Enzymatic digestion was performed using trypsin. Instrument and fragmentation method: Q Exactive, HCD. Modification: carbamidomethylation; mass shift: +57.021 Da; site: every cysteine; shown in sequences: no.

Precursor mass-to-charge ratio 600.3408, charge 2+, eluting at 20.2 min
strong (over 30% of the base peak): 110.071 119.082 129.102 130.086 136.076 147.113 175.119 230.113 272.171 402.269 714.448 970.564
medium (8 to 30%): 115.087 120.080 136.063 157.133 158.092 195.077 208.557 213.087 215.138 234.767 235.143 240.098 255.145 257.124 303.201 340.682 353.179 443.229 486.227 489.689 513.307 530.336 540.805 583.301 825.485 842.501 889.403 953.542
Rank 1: TQQQLAQVGVK
Estimated confidence: 99%
Modified residues: none; Precursor mass error: +0.1 ppm; Explained intensity: 41%; Bond coverage: 6 of 10; Observed mass: 1198.667 Da; Order not shown by the fragments: T1-Q2, L5-Q7, G9-V10
Fragment matches:
y1	147.113
y3	303.201
y4	402.269
y7	714.448
y8	842.501
y9	970.564
b2	230.113
b4	486.227
y1-H2O	129.102
y1-NH3	130.086
y8-NH3	825.485
y9-NH3	953.542
b2-NH3	213.087